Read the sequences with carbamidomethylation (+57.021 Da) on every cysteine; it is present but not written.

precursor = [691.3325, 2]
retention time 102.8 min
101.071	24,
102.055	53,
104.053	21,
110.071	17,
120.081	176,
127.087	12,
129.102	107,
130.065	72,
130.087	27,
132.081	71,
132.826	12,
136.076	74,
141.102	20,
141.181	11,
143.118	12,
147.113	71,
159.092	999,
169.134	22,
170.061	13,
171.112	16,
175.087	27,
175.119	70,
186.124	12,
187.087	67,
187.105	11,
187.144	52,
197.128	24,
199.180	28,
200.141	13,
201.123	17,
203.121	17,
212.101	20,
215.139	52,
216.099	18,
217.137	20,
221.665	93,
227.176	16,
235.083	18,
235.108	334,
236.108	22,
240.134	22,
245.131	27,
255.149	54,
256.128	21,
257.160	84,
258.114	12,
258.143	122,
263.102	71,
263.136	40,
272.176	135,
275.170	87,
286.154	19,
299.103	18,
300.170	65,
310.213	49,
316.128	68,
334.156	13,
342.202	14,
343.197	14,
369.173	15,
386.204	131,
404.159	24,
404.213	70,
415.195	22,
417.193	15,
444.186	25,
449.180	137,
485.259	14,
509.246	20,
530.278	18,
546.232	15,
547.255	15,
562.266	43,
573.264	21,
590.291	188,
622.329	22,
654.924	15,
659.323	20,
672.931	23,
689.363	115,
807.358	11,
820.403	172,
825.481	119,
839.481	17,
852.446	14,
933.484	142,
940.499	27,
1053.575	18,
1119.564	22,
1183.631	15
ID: DFWLMVWEQK
Confidence in the match: confident
Alternatives: -
Mods: none
Molecular formula: C67H92N14O16S
Error: -2.3 ppm
Protein: Tyrosine-protein phosphatase non-receptor type 9 (PTPN9, P43378)
Precursor neutral mass: 1380.650 Da
Matched peaks: Imm-Q (101.071) | Imm-E (102.055) | Imm-M (104.053) | Imm-F (120.081) | y1-H2O (129.102) | y1-NH3 (130.087) | y1 (147.113) | Imm-W (159.092) | internal-LM-CO (217.137) | a2 (235.108) | internal-LM (245.131) | y2-H2O (257.160) | y2-NH3 (258.143) | b2 (263.102) | internal-WL-CO (272.176) | y2 (275.170) | internal-VW (286.154) | internal-WL (300.170) | internal-WE (316.128) | internal-FW (334.156) | y3-H2O (386.204) | y3 (404.213) | internal-VWE (415.195) | internal-MVW (417.193) | internal-WEQ (444.186) | b3 (449.180) | internal-WLMV (530.278) | b4 (562.266) | y4-NH3 (573.264) | y4 (590.291) | y5 (689.363) | y6 (820.403) | y7 (933.484) | y8 (1119.564)

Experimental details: The sample was obtained from Homo sapiens. Recorded for this sample: material: kidney tissue; method: LC-MS/MS, Q Exactive HF. Cleaved with trypsin. Tandem mass spectra were obtained by HCD.